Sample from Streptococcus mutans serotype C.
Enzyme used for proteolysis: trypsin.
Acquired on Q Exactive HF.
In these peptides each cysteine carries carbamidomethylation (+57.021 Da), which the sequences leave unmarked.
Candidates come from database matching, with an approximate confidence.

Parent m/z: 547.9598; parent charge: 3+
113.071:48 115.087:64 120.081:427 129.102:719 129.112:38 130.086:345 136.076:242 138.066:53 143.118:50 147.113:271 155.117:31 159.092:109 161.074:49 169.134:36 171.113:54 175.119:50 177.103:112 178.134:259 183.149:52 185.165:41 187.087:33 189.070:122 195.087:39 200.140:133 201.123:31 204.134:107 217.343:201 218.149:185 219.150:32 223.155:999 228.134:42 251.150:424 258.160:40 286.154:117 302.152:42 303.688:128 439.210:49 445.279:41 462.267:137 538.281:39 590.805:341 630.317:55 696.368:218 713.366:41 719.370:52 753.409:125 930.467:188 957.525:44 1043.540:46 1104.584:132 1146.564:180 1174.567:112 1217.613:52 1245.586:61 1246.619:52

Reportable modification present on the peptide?
No.

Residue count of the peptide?
14 amino acid residues.

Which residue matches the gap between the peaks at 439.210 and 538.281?
The difference is 99.071, which corresponds to valine (V), residue mass 99.068.

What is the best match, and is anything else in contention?
HIGMVFQRPNPFAK
Conf.: almost certain, 99%

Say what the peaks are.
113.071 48 ?
115.087 64 ?
120.081 427 immonium F
129.102 719 y1-H2O
129.112 38 immonium R
130.086 345 y1-NH3
136.076 242 ?
138.066 53 ?
143.118 50 internal IG-CO
147.113 271 y1
155.117 31 ?
159.092 109 ?
161.074 49 internal GM-CO
169.134 36 ?
171.113 54 internal IG
175.119 50 ?
177.103 112 ?
178.134 259 ?
183.149 52 ?
185.165 41 ?
187.087 33 ?
189.070 122 internal GM
195.087 39 ?
200.140 133 y2-H2O
201.123 31 y2-NH3
204.134 107 ?
217.343 201 ?
218.149 185 y2
219.150 32 ?
223.155 999 a2
228.134 42 ?
251.150 424 b2
258.160 40 ?
286.154 117 ?
302.152 42 internal IGM
303.688 128 ?
439.210 49 b4
445.279 41 ?
462.267 137 y4
538.281 39 b5
590.805 341 b10²⁺
630.317 55 ?
696.368 218 y12²⁺
713.366 41 ?
719.370 52 ?
753.409 125 ?
930.467 188 ?
957.525 44 y8
1043.540 46 ?
1104.584 132 y9
1146.564 180 ?
1174.567 112 ?
1217.613 52 ?
1245.586 61 ?
1246.619 52 ?

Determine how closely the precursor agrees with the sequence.
By calculation the m/z is 547.9609, which means an error of -2.1 ppm.

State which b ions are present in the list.
b2, b4, b5 and b10.

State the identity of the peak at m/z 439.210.
The peak at m/z 439.210 is assigned to b4, which represents the first 4 residues (HIGM), charge 1+.